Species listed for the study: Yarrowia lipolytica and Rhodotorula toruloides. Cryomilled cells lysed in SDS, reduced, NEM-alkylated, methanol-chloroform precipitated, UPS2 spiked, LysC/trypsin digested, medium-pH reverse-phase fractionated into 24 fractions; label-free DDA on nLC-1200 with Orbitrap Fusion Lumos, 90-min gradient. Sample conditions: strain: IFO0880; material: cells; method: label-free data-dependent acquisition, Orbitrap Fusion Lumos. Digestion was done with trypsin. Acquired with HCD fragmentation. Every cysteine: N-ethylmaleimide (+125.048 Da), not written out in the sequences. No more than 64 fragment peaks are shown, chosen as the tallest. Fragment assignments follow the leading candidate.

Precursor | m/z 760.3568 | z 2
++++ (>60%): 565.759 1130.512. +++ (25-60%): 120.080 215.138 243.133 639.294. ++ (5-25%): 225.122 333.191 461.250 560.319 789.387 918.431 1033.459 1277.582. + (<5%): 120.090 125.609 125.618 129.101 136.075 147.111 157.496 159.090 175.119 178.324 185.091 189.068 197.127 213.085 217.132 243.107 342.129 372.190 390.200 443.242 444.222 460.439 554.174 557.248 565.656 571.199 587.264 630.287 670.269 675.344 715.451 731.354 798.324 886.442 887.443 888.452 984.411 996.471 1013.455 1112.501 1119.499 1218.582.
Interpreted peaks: 1130.51 is y9, 565.76 is y9²⁺, 639.29 is y10²⁺, 243.13 is b2, 120.08 is immonium F, 215.14 is a2, 1033.46 is y8, 1277.58 is y10, 333.19 is y2, 789.39 is y6, 918.43 is y7, 225.12 is b2-H2O, 461.25 is y3, 560.32 is y4, 390.20 is b3, 571.20 is internal PDEND, 147.11 is y1, 213.09 is internal PD, 342.13 is internal PDE, 443.24 is y3-H2O, 557.25 is y9-NH3²⁺, 444.22 is y3-NH3, 675.34 is y5, 372.19 is b3-H2O, 1112.50 is y9-H2O, 129.10 is y1-H2O, 185.09 is internal PD-CO, 670.27 is internal PDENDV, 630.29 is y10-H2O²⁺, 159.09 is immonium W
Assignment: ELFPDENDVQWK (high, 99%)
Molecular formula: C69H98N16O23 | Cleavages seen: 10 of 11 | Observed mass: 1518.699 Da